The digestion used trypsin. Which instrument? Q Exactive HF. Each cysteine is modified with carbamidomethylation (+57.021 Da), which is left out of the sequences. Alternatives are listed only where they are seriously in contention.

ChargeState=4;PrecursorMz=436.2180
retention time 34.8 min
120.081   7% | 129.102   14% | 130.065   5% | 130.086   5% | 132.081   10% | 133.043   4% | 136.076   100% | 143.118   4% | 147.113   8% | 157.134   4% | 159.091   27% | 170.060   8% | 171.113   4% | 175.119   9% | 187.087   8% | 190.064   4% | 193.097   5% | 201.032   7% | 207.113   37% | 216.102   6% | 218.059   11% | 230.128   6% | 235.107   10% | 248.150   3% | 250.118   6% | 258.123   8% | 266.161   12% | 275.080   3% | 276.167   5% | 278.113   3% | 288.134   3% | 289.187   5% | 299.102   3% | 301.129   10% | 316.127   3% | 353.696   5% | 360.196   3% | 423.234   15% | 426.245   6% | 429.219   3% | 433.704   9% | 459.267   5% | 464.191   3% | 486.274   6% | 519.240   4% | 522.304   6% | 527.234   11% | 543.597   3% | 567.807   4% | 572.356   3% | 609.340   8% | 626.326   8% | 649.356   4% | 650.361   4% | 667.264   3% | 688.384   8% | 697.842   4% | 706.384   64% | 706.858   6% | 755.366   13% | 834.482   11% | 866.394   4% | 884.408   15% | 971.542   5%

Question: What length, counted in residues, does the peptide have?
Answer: It has 14 residues.

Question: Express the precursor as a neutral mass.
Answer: Computed: 1740.843 Da. Method: (m/z − 1.00728) × 4.

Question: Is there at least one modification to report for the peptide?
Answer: None.

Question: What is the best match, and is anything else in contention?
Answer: LGCNYYHKPSVFTR [high, 99%]

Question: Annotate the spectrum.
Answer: immonium Y = 136.076, y6 = 706.384, y3 = 423.234, internal-HK = 266.161, internal-GC = 218.059, y7 = 834.482, internal-YH = 301.129, y1 = 175.119, y6-H2O = 688.384, y5 = 609.340, immonium F = 120.081, y8++ = 486.274, internal-NY-CO = 250.118, y4 = 522.304, y2 = 276.167, y6++ = 353.696, y8 = 971.542, immonium C(cam) = 133.043, b2 = 171.113, a2 = 143.118, internal-GC-CO = 190.064, y9++ = 567.807, y11-NH3++ = 697.842, internal-CN = 275.080, y13+++ = 543.597, internal-NY = 278.113, internal-YYH = 464.191